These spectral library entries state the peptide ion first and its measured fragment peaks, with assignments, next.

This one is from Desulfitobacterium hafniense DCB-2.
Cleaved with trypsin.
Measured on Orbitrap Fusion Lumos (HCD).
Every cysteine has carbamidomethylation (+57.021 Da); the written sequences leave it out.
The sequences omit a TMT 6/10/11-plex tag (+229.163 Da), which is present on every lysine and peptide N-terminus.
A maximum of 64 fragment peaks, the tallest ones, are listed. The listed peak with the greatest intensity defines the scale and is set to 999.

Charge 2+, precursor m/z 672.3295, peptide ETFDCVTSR
x=112.087, i=49, label=imm. R-17 / x=115.087, i=43 / x=116.071, i=58 / x=120.081, i=91, label=imm. F / x=133.043, i=177, label=imm. C(cam) / x=158.093, i=179, label=y1-17
x=175.120, i=431, label=y1 / x=176.160, i=49 / x=178.253, i=141 / x=188.160, i=69 / x=189.088, i=55, label=internal TS / x=221.129, i=67, label=internal TF-28
x=230.171, i=514, label=whole tag / x=232.112, i=130, label=internal CV-28 / x=245.125, i=150, label=y2-17 / x=249.124, i=70, label=internal TF / x=260.107, i=65, label=internal CV / x=262.152, i=122, label=y2
x=263.104, i=49, label=internal FD / x=276.066, i=81, label=internal DC / x=331.219, i=204, label=a1 / x=346.173, i=128, label=y3-17 / x=359.214, i=301, label=b1 / x=361.155, i=68, label=internal CVT
x=363.200, i=87, label=y3 / x=364.152, i=82, label=internal TFD / x=423.135, i=55, label=internal FDC / x=432.268, i=57, label=a2 / x=460.262, i=225, label=b2 / x=462.268, i=56, label=y4
x=531.290, i=70 / x=578.273, i=49 / x=579.336, i=61, label=a3 / x=604.289, i=74, label=y5-18 / x=605.274, i=54, label=y5-17 / x=607.331, i=192, label=b3
x=622.299, i=843, label=y5 / x=624.357, i=42 / x=650.316, i=120 / x=650.374, i=52 / x=663.324, i=101, label=prec-18(2+) / x=720.301, i=41, label=y6-17
x=722.358, i=999, label=b4 / x=737.326, i=81, label=y6 / x=739.385, i=48 / x=791.380, i=210 / x=854.394, i=237, label=a5 / x=882.389, i=545, label=b5
x=884.395, i=123, label=y7 / x=941.417, i=43 / x=953.463, i=92, label=a6 / x=981.458, i=143, label=b6 / x=985.443, i=324, label=y8 / x=1064.494, i=47, label=b7-18
x=1082.505, i=62, label=b7 / x=1096.476, i=41 / x=1114.486, i=125 / x=1141.500, i=46 / x=1142.496, i=77 / x=1168.503, i=154
x=1171.511, i=71 / x=1185.523, i=503 / x=1186.522, i=668 / x=1188.532, i=247
Match confidence: very high

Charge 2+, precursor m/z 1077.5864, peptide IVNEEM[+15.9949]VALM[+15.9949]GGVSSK
x=110.072, i=53 / x=173.150, i=48 / x=178.250, i=487 / x=178.256, i=288 / x=188.160, i=44 / x=230.171, i=999, label=whole tag
x=230.179, i=51 / x=273.213, i=41 / x=301.246, i=49 / x=315.261, i=374, label=a1 / x=342.271, i=37 / x=343.256, i=539, label=b1
x=376.277, i=274, label=y1 / x=414.330, i=100, label=a2 / x=442.325, i=377, label=b2 / x=446.281, i=44, label=y2-17 / x=456.173, i=36 / x=463.310, i=291, label=y2
x=528.372, i=68, label=a3 / x=550.342, i=301, label=y3 / x=556.368, i=168, label=b3 / x=558.312, i=37 / x=649.411, i=34, label=y4 / x=657.416, i=209, label=a4
x=669.073, i=37 / x=680.895, i=38 / x=685.411, i=340, label=b4 / x=706.435, i=139, label=y5 / x=708.334, i=41 / x=728.455, i=44
x=763.454, i=336, label=y6 / x=766.649, i=35 / x=786.458, i=144, label=a5 / x=814.454, i=476, label=b5 / x=846.491, i=414, label=y7-64 / x=897.492, i=297, label=b6-64
x=910.486, i=74, label=y7 / x=942.549, i=195 / x=953.109, i=34 / x=959.576, i=216, label=y8-64 / x=961.489, i=114, label=b6 / x=968.563, i=112
x=971.538, i=62 / x=996.560, i=285, label=b7-64 / x=1005.074, i=59 / x=1013.587, i=372 / x=1023.576, i=42, label=y8 / x=1024.507, i=54
x=1030.613, i=280, label=y9-64 / x=1032.565, i=55, label=a7 / x=1038.080, i=42 / x=1045.586, i=49, label=prec-64(2+) / x=1060.556, i=81, label=b7 / x=1067.597, i=329, label=b8-64
x=1129.680, i=95, label=y10-64 / x=1131.595, i=101, label=b8 / x=1180.683, i=188, label=b9-64 / x=1212.721, i=89 / x=1244.679, i=44, label=b9 / x=1263.720, i=58
x=1341.760, i=47 / x=1648.840, i=45, label=y14-64 / x=1659.822, i=41 / x=1927.081, i=44
Match confidence: very high

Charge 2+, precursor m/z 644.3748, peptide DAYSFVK
x=120.081, i=57, label=imm. F / x=136.076, i=62, label=imm. Y / x=173.150, i=69 / x=175.157, i=44 / x=176.160, i=63 / x=178.250, i=26
x=186.154, i=90 / x=188.160, i=139 / x=188.167, i=28 / x=207.114, i=70, label=internal AY-28 / x=218.151, i=53 / x=219.148, i=38
x=221.161, i=28 / x=222.158, i=28 / x=230.171, i=999, label=whole tag / x=230.178, i=53 / x=235.109, i=71, label=internal AY / x=247.198, i=43
x=248.182, i=60 / x=273.214, i=269 / x=304.131, i=40, label=internal AYS-18 / x=317.220, i=33 / x=322.141, i=40, label=internal AYS / x=345.199, i=985, label=b1
x=376.278, i=832, label=y1 / x=380.162, i=39 / x=388.242, i=383, label=a2 / x=416.237, i=702, label=b2 / x=451.200, i=27 / x=475.347, i=415, label=y2
x=551.306, i=319, label=a3 / x=552.317, i=31 / x=555.329, i=26 / x=579.301, i=655, label=b3 / x=622.416, i=346, label=y3 / x=629.370, i=26
x=635.370, i=97, label=prec-18(2+) / x=636.323, i=41 / x=638.339, i=192, label=a4 / x=648.323, i=219, label=b4-18 / x=666.334, i=825, label=b4 / x=691.438, i=35, label=y4-18
x=709.449, i=573, label=y4 / x=767.397, i=89 / x=785.408, i=392, label=a5 / x=795.392, i=280, label=b5-18 / x=813.403, i=736, label=b5 / x=872.513, i=342, label=y5
x=884.477, i=139, label=a6 / x=912.472, i=492, label=b6 / x=929.497, i=31 / x=930.482, i=148 / x=943.550, i=485, label=y6 / x=971.488, i=26
x=1040.569, i=29 / x=1058.578, i=270 / x=1100.591, i=31 / x=1111.606, i=43 / x=1112.600, i=95 / x=1115.607, i=68
x=1129.617, i=709 / x=1130.615, i=955 / x=1132.624, i=517 / x=1133.623, i=614
Match confidence: very high